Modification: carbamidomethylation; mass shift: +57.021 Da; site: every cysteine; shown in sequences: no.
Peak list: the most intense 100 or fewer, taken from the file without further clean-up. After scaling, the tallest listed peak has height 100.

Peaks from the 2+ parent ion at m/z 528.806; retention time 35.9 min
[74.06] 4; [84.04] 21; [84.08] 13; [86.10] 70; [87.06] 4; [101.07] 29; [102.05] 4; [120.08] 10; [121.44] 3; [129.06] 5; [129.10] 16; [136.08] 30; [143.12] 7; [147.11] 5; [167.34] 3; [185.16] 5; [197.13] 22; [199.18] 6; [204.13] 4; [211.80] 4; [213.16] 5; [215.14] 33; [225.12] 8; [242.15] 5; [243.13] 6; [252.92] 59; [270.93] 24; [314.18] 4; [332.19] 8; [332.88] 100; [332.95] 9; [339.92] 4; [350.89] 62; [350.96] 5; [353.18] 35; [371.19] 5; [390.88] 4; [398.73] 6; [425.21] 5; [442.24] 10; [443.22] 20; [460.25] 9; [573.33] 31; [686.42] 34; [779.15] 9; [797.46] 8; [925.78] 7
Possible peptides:
* ELQLIQQGK (prob. 0.99)
Share of listed intensity explained: 48%
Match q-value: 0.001
Precursor neutral mass: 1055.597 Da
Order taken from the database: E1-L2
Labelled peaks: 84.04 (Imm-E-H2O) | 84.08 (Imm-K-NH3) | 86.10 (Imm-L/I) | 101.07 (Imm-Q) | 102.05 (a1) | 129.10 (y1-H2O) | 147.11 (y1) | 204.13 (y2) | 215.14 (a2) | 225.12 (b2-H2O) | 243.13 (b2) | 314.18 (y3-H2O) | 332.19 (y3) | 353.18 (b3-H2O) | 371.19 (b3) | 442.24 (y4-H2O) | 443.22 (y4-NH3) | 460.25 (y4) | 573.33 (y5) | 686.42 (y6) | 797.46 (y7-NH3)

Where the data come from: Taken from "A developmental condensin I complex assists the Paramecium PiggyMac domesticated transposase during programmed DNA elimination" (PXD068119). The sample material stems from Paramecium tetraurelia. Proteolytic enzyme: trypsin. These spectra were measured on timsTOF Pro 2.